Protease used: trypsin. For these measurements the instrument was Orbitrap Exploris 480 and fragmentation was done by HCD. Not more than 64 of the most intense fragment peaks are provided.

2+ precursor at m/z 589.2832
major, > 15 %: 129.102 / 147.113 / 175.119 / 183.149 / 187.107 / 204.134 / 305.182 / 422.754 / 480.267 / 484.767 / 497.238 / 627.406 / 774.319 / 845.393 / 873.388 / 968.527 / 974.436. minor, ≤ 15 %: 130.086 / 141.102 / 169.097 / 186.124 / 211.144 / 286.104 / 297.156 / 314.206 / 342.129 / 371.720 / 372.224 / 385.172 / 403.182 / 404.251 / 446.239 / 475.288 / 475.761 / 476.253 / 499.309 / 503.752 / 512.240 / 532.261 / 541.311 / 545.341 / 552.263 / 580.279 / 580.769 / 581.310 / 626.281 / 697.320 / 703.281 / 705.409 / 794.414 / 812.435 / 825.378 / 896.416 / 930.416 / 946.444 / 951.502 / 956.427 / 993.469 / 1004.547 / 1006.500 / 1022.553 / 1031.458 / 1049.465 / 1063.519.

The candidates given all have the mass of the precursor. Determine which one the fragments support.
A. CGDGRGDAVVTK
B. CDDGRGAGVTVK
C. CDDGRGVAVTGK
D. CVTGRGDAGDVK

Answer: C
Looking at matched b and y ions, we get 3 for A, 4 for B, 12 for C and 2 for D.

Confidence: firm
Fragment matches: b9 873.388; y3 305.182; y2 204.134; b8 774.319; y1-H2O 129.102; y9 2+ 422.754; y10 2+ 480.267; y2-NH3 187.107; a9 845.393; b10 974.436; y1 147.113; b11 1031.458; y1-NH3 130.086; p-H2O 2+ 580.279; p-NH3 2+ 580.769; a10 946.444; y2-H2O 186.124; b7 703.281; b10-H2O 956.427; y5 475.288; y4 404.251